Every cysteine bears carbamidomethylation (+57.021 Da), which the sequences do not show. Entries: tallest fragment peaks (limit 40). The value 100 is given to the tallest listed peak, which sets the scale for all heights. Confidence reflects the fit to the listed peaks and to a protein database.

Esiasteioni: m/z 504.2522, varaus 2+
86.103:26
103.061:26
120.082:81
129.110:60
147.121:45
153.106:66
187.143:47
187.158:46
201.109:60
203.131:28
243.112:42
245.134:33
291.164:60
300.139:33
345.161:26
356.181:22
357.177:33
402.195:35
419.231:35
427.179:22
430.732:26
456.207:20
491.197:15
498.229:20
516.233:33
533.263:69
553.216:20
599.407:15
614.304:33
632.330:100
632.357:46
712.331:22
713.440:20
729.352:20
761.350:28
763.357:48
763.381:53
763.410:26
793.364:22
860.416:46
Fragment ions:
- 291.164: y3
- 419.231: y4
- 533.263: y5
- 632.330: y6
- 763.381: y7
- 860.416: y8
- 402.195: y4-NH3
- 201.109: y4-H2O²⁺
- 516.233: y5-NH3
- 120.082: immonium F
Rank 1: FPMVNQGSK
Match confidence: very high
Elemental formula: C44H70N12O13S
Intensity explained: 38%
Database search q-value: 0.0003
Residues whose order the peaks leave open: G7-K9

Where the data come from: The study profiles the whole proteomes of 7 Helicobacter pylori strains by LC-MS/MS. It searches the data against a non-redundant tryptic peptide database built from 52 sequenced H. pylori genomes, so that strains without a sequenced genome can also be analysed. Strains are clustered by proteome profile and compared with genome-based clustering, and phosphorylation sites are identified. Conditions of this sample: organism: Helicobacter pylori. Digestion of the proteins employed trypsin.